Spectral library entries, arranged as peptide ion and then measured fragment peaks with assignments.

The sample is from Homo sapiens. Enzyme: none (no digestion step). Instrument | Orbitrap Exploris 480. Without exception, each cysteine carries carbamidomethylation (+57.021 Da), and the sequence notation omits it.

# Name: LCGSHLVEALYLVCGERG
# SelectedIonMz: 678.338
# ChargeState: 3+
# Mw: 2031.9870
mass/charge,rel. int.,ion
102.055,32,immonium E
119.050,26,
129.103,27,
131.118,29,
133.043,70,immonium C(cam)
133.086,46,
136.076,824,immonium Y
185.165,63,int LV-CO
213.160,40,int LV
232.142,57,y2
249.161,122,int LY-CO
274.123,39,b2
277.155,106,int LY
289.622,89,y5++
339.156,96,y6++
361.185,41,y3
384.197,39,b7++
395.699,45,y7++
416.205,29,
418.206,310,y4
427.695,27,
448.720,81,b8++
449.230,42,
470.242,36,
477.234,27,y8++
484.238,283,b9++
518.270,24,
526.784,80,
540.780,113,b10++
555.237,52,b5
561.206,43,y5-NH3
565.770,51,
566.276,52,
578.236,1000,y5
580.235,90,
608.315,45,
608.818,51,
622.310,119,b11++
622.813,130,b11++ 13C
623.323,70,
651.319,34,
668.319,90,b6
670.322,25,
694.352,35,
767.389,98,b7
783.353,26,
790.390,567,y7
807.435,25,
854.385,65,
896.430,108,b8
939.485,27,
949.469,30,
953.454,403,y8
967.469,546,b9
1052.562,38,a10
1066.548,41,
1067.528,33,
1080.553,498,b10
1130.524,36,
1131.548,27,
1138.567,24,
1243.618,253,b11
1356.704,58,b12
1357.711,63,b12 13C
Confidence: near certain, 99%

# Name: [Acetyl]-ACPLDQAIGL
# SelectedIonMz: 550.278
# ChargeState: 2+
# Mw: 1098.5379
mass/charge,rel. int.,ion
101.071,72,immonium Q
102.055,54,
104.053,155,
114.055,139,b1
120.081,125,
129.103,656,
130.087,60,
131.082,101,
132.102,323,y1
133.043,1000,immonium C(cam)
136.076,60,
143.118,320,
147.113,67,
157.098,91,
171.114,87,y2-H2O
174.113,139,
183.077,50,
183.150,91,
186.088,55,
187.072,73,
189.124,695,y2
211.145,51,
216.063,56,
226.155,63,
228.171,56,
246.092,60,a2
253.132,98,
260.106,71,
274.087,321,b2
294.183,66,
315.131,119,int DQA
323.148,162,
326.172,236,int PLD
329.094,188,
331.110,164,
375.100,108,
384.262,60,
428.217,54,int LDQA
454.231,295,int PLDQ
484.223,54,b4
497.277,56,
508.241,54,
521.344,66,
525.268,438,int PLDQA
599.245,59,b5
610.358,96,
614.259,103,
638.351,246,int PLDQAI
639.962,92,
640.161,73,
640.363,77,
677.442,229,
685.296,236,
689.707,61,
727.303,55,b6
745.401,58,
745.734,92,
746.066,61,
769.418,82,
769.746,59,
798.346,404,b7
807.429,88,
807.762,65,
826.468,266,y8
Confidence: near certain, 99%

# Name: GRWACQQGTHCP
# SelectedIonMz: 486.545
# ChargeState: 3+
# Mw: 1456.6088
mass/charge,rel. int.,ion
101.071,380,immonium Q
102.056,57,
110.072,220,immonium H
116.017,263,
116.071,339,y1
129.066,155,
129.103,256,
130.066,209,
133.043,587,immonium C(cam)
136.077,71,
145.050,72,
178.065,70,
197.105,95,b2-NH3
213.617,57,
214.131,133,b2
222.130,211,
239.114,86,int TH
240.098,98,
244.641,80,
276.102,224,y2
289.098,126,int CQ
293.634,69,
296.137,172,int GTH
298.098,93,int HC
302.146,282,
316.144,238,b5++
324.658,105,
334.667,54,
341.143,58,y6-H2O++
366.175,54,
380.173,206,b6++
399.145,63,int THC
400.210,100,b3
407.169,69,
413.161,145,y3
428.172,93,
435.690,69,b7-NH3++
443.251,234,a4
444.208,64,
456.168,417,int GTHC
471.247,1000,b4
488.274,224,
539.207,74,
540.272,219,
553.222,56,y5-H2O
557.295,65,
567.200,164,
571.232,623,y5
574.756,109,
584.228,66,
599.982,54,
603.282,127,a5
631.279,652,b5
648.307,146,
649.291,54,
678.227,103,
681.278,115,y6-H2O
682.266,310,y6-NH3
695.264,81,
699.291,134,y6
731.343,129,a6
759.338,284,b6
793.300,186,
810.323,154,y7-NH3
Confidence: near certain, 99%